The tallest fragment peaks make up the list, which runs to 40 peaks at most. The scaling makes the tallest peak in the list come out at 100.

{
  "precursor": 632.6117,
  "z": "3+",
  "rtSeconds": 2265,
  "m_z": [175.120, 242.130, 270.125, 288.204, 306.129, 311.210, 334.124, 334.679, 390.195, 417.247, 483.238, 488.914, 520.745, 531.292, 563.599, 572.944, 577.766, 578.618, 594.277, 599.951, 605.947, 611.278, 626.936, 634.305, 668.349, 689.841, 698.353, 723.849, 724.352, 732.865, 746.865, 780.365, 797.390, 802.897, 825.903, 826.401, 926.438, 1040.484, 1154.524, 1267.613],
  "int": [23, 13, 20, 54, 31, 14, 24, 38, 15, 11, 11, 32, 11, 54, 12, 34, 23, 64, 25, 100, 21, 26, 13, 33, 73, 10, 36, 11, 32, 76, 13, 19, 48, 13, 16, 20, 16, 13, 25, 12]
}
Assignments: prec-H3PO4^3+ 599.951 | y12-H3PO4^2+ 732.865 | y5 668.349 | y4 531.292 | y2 288.204 | y6 797.390 | y5^2+ 334.679 | y11^2+ 698.353 | y10^2+ 634.305 | a2 306.129 | prec-CH4SO^3+ 611.278 | y9 1154.524 | b2 334.124 | y9^2+ 577.766 | y1 175.120 | y13-H3PO4^2+ 13C 826.401 | b2-CH4SO 270.125 | y6-NH3 780.365 | y7 926.438 | y13-H3PO4^2+ 825.903 | y6-H2O^2+ 390.195 | y8 1040.484 | prec-NH3^3+ 626.936 | y10 1267.613 | y3 417.247 | y8^2+ 520.745 | y11-NH3^2+ 689.841
Candidate sequences:
  M(+15.99)WS(+79.97)KLNNEEHNELR: 0.95
Mods: oxidation on M1 and phosphorylation on S3 | Formula: C76H119N24O29PS | Precursor error: +5.2 ppm | Matched intensity: 74% | Bonds covered: 12 of 13 | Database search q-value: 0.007 | Neutral mass: 1894.813 Da

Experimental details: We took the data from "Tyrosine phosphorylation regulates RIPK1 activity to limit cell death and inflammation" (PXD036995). The biological material was derived from Homo sapiens. Experimental condition: strain: HEK293T; material: cells; genotype: overexpression of Flag-tagged human RIPK1; treatment: anti-Flag pull-down of Flag-RIPK1; extract: anti-Flag immunoprecipitate, in-gel tryptic digest. Proteins were proteolysed with trypsin. Spectra from Orbitrap Fusion, fragmentation method HCD.